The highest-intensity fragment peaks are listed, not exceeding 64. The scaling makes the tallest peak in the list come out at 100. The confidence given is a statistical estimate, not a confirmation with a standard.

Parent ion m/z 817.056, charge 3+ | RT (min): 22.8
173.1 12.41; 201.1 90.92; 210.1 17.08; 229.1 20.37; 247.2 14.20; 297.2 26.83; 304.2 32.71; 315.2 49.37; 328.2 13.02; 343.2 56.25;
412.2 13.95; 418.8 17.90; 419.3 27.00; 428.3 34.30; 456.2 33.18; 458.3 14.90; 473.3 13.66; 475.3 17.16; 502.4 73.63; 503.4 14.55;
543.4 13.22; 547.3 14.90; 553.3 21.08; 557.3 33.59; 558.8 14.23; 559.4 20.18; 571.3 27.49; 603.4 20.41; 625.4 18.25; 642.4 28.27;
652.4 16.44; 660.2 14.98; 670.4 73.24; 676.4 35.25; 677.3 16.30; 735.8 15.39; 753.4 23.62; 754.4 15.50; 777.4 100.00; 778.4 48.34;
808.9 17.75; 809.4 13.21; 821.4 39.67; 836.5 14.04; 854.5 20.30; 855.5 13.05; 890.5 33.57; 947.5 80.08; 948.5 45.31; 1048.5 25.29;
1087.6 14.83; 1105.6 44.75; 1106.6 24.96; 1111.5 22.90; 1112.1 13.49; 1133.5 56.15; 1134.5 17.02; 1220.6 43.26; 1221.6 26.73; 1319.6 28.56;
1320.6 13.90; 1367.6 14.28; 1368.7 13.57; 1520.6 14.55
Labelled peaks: a2 (201.1), y3^2+ (210.1), b2 (229.1), y2 (304.2), y3 (419.3), y4 (547.3), y10^2+ (553.3), y5 (676.4), y5 iso1 (677.3), y6 (777.4), y6 iso1 (778.4), b8-NH3 (836.5), y7 (890.5), y8 (947.5), y8 iso1 (948.5), y9 (1048.5), y10-H2O (1087.6), y10 (1105.6), y10 iso1 (1106.6), y11 (1220.6), y11 iso1 (1221.6), y12 (1367.6), y12 iso1 (1368.7)
Candidate: DIPAKDVNGATFDGTGLTEQDER
Conf.: high
Modifications: none | Theoretical neutral mass: 2448.1405 Da | Intensity explained: 44% | Protein's organism: Nitrosopumilus maritimus | Measured neutral mass: 2448.146 Da | Residues whose order the peaks leave open: D1-I2, P3-T11, E22-R23

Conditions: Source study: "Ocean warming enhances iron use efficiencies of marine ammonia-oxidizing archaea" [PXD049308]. The sample material stems from Nitrosopumilus maritimus SCM1. Sample conditions: strain: SCM1; material: whole cells; medium: trace metal clean medium with 1 mM ammonia. Digestion enzyme: trypsin. For these measurements the instrument was Orbitrap Fusion. Fragment m/z values are accurate only to about 0.5.